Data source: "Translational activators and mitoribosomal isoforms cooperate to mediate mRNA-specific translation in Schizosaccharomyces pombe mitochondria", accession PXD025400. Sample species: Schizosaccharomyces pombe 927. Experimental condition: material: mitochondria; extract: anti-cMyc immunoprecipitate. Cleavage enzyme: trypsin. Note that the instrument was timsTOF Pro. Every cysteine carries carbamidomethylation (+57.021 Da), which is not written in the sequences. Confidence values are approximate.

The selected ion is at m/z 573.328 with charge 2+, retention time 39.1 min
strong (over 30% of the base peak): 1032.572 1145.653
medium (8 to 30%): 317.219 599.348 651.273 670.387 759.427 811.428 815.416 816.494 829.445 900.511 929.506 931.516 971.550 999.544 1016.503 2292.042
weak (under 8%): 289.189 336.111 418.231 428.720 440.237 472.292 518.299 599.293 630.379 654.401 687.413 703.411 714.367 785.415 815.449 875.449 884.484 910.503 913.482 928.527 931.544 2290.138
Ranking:
1. ITDLRETVAK (99%)
Theoretical neutral mass: 1144.6452 Da
Matched intensity: 58%
Cleavages seen: 7 of 9
From protein: Iron-sulfur cluster biogenesis chaperone, mitochondrial (ssc1, P22774)
Location: 612-621
Taxon: Schizosaccharomyces pombe
Measured neutral mass: 1144.641 Da
Residues whose order the peaks leave open: E6-T7, V8-A9
Ions assigned:
| m/z | ion |
|---|---|
| 317.219 | y3 |
| 703.411 | y6 |
| 816.494 | y7 |
| 931.516 | y8 |
| 1032.572 | y9 |
| 599.348 | b5 |
| 829.445 | b7 |
| 999.544 | b9 |
| 811.428 | b7-H2O |
| 910.503 | b8-H2O |
| 971.550 | a9 |
| 1145.653 | parent |
Probable co-eluting peptide: ASNDEIVEAAK, charge 2, m/z 573.78; its peaks: y3 289.189, y4 418.231, y6 630.379, y7 759.427